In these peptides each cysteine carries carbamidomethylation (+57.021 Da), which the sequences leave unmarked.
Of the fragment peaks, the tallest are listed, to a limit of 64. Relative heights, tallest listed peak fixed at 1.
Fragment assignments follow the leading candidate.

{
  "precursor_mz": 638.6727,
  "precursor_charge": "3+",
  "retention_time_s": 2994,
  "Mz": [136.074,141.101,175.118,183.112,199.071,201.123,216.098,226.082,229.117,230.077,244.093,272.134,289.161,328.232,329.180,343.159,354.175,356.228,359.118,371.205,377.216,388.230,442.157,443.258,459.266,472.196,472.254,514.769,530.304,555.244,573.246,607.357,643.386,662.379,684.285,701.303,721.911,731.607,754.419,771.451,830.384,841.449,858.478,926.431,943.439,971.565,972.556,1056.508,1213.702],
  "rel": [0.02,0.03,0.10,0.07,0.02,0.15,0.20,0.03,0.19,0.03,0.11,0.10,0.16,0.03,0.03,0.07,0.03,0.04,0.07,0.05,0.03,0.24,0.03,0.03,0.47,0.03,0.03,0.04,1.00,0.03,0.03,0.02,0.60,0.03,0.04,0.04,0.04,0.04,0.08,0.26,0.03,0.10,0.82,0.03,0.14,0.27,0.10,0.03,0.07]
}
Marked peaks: 175.118 = y1 | 201.123 = a2 | 216.098 = internal-SQ | 226.082 = internal-NE-H2O | 229.117 = b2 | 230.077 = internal-DN | 244.093 = internal-NE | 272.134 = y2-NH3 | 289.161 = y2 | 328.232 = internal-K[GG]I-CO | 329.180 = internal-ISQ | 343.159 = b3 | 356.228 = internal-K[GG]I | 359.118 = internal-DNE | 371.205 = y3-NH3 | 388.230 = y3 | 443.258 = internal-K[GG]IS | 459.266 = y4 | 472.196 = b4 | 530.304 = y5 | 555.244 = b5-H2O | 573.246 = b5 | 607.357 = y10++ | 643.386 = y6 | 662.379 = y11-H2O++ | 684.285 = b6-NH3 | 701.303 = b6 | 721.911 = y12++ | 754.419 = y7-NH3 | 771.451 = y7 | 841.449 = y8-NH3 | 858.478 = y8 | 926.431 = b7-NH3 | 943.439 = b7 | 971.565 = y9 | 1213.702 = y10
Candidate sequences: {"IDNETQK[GG]ISQLAAVNR": "99%"}
Formula: C79H136N26O29; Calculated mass: 1912.9967 Da; Precursor mass error: -0.2 ppm; Matched intensity: 92%; Backbone bonds with an ion: 14 of 15; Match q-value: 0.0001; Protein match: Protein PML (Pml, Q60953); Neutral mass: 1912.996 Da; Residues the ladder does not order: I1-D2

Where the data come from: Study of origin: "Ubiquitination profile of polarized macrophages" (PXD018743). Sample: Mus musculus. Digest: trypsin. Instrument: Q Exactive, HCD.